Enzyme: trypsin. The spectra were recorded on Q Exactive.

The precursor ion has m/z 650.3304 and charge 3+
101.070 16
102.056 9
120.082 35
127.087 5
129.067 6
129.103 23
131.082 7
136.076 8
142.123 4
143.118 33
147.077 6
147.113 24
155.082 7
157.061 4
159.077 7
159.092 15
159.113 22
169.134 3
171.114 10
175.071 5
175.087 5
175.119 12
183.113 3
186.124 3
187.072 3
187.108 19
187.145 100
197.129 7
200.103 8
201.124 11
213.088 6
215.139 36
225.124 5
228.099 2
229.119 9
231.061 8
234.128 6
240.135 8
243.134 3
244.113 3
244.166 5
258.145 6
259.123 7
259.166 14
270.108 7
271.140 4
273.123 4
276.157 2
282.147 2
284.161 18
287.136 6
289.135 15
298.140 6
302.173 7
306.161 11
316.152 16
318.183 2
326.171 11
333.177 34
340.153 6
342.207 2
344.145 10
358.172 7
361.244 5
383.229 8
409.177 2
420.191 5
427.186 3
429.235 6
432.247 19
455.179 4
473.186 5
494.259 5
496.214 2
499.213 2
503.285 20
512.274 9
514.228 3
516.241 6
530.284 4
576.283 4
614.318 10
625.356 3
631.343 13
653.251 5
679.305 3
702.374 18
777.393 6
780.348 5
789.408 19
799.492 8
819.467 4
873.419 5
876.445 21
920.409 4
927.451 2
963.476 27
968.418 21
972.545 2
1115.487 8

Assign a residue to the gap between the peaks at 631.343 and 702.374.
The peaks are 71.031 apart, matching alanine (A) with residue mass 71.037.

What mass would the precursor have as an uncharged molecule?
Take the m/z, subtract 1.00728, multiply what remains by 3, and you get 1947.969 Da.

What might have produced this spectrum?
{"TLSVEIDDLSSSAQAVGEK": "99%"}

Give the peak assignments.
147.113 is y1+, 276.157 is y2+, 333.177 is y3+, 432.247 is y4+, 503.285 is y5+, 631.343 is y6+, 702.374 is y7+, 789.408 is y8+, 876.445 is y9+, 963.476 is y10+, 215.139 is b2+, 302.173 is b3+, 530.284 is b5+, 873.419 is b8+, 129.103 is y1-H2O+, 258.145 is y2-H2O+, 316.152 is y3-NH3+, 614.318 is y6-NH3+, 197.129 is b2-H2O+, 284.161 is b3-H2O+, 383.229 is b4-H2O+, 512.274 is b5-H2O+, 625.356 is b6-H2O+, 187.145 is a2+, 131.082 is SA-CO internal, 143.118 is AV-CO internal, 147.077 is SS-CO internal, 157.061 is SS-H2O internal, 159.077 is SA internal, 159.113 is SV-CO internal, 171.114 is AV internal, 175.071 is SS internal, 183.113 is LS-H2O internal, 187.072 is GE internal, 187.108 is SV internal, 200.103 is AQ internal, 201.124 is LS internal, 225.124 is EI-H2O internal, 229.119 is VE internal, 231.061 is DD internal, 243.134 is EI internal, 271.140 is AQA internal, 287.136 is SAQ internal, 344.145 is IDD internal, 358.172 is SAQA internal, 429.235 is LSVE internal, 473.186 is EIDD internal, 101.070 is immonium Q, 102.056 is immonium E
Probable second peptide in the scan: WFGMTYPEDR [z=2] - 175.119 is y1+, 516.241 is y4+, 679.305 is y5+, 968.418 is y8+, 1115.487 is y9+